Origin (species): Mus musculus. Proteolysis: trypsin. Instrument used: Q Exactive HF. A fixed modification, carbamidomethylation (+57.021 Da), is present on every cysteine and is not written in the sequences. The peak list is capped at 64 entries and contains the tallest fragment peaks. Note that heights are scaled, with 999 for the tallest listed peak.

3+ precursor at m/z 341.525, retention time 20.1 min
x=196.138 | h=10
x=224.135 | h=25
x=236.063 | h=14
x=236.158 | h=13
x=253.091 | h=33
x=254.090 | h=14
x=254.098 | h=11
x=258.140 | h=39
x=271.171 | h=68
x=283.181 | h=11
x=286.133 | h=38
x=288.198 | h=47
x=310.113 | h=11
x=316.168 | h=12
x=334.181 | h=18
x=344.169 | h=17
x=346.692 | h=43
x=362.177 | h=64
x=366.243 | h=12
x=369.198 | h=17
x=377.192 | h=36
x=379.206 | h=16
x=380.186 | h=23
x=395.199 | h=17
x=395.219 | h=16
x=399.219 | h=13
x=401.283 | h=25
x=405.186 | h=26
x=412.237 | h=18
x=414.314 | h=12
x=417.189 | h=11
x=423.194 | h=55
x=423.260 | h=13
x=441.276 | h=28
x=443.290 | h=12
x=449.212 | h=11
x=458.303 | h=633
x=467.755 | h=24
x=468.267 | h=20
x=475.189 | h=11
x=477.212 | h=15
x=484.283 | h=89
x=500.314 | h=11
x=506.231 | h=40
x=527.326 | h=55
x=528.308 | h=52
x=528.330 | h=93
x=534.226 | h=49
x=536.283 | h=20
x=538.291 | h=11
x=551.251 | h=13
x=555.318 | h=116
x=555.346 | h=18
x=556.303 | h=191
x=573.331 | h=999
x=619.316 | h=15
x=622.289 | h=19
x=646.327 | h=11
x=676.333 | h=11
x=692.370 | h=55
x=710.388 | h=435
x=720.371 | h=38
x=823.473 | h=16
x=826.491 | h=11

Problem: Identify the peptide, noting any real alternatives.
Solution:
#1 AQIHN[Deamidated]GILR - 0.90

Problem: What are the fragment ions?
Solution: y5 573.331 | y4 458.303 | y6 710.388 | y5-17 556.303 | y2-17 271.171 | int. IHN[Deamidated]G 423.194 | y2 288.198 | int. HN[Deamidated] 253.091 | y4-17 441.276 | y3 401.283 | y8-17(2+) 467.755 | b6 622.289 | y7(2+) 412.237 | y7 823.473 | int. QIH 379.206 | int. N[Deamidated]GIL 399.219 | int. HN[Deamidated]G 310.113

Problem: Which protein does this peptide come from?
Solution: Basement membrane-specific heparan sulfate proteoglycan core protein (Hspg2, Q05793), residues 1910 to 1918.

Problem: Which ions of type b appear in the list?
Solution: b6.

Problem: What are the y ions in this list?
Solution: y2, y3, y4, y5, y6 and y7.